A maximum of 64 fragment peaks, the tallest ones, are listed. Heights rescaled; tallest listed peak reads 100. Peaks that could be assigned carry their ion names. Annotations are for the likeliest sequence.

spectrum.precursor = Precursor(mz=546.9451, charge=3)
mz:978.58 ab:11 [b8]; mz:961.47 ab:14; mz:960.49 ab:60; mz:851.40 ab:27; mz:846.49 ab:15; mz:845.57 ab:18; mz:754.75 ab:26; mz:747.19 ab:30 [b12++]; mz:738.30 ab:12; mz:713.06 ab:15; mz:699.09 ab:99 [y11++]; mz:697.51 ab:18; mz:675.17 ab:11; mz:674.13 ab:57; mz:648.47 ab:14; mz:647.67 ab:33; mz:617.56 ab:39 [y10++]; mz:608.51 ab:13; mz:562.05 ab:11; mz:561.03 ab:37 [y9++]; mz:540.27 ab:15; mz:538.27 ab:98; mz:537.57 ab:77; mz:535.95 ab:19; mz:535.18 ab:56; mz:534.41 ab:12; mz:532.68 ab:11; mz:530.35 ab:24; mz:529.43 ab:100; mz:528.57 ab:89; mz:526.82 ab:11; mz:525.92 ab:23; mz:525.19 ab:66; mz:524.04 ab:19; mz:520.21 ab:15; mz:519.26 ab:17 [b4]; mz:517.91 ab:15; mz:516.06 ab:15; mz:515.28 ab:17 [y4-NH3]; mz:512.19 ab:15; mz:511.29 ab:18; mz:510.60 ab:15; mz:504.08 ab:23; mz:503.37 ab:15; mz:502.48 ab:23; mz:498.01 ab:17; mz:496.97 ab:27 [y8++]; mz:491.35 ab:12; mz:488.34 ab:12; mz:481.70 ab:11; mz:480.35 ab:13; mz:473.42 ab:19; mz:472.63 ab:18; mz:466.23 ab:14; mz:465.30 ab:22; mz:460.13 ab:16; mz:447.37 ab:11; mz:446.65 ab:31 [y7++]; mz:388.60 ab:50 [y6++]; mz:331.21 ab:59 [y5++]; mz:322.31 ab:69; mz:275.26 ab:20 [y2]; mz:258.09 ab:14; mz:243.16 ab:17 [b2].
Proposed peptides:
  ELYIKTDDEKEQK [confident]
Mods: none
Mass error: -0.8 ppm
Intensity explained: 25%
Protein match: DUF4132 domain-containing protein (SAMN02745229_02635, A0A1M5ZTS7)
Precursor neutral mass: 1637.813 Da
Order taken from the database: E1-L2, E9-E11

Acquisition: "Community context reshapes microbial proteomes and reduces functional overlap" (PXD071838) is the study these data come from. Enzyme: trypsin. Tandem mass spectra were obtained by CID. Low-resolution MS/MS; allow 0.5 m/z on fragment masses.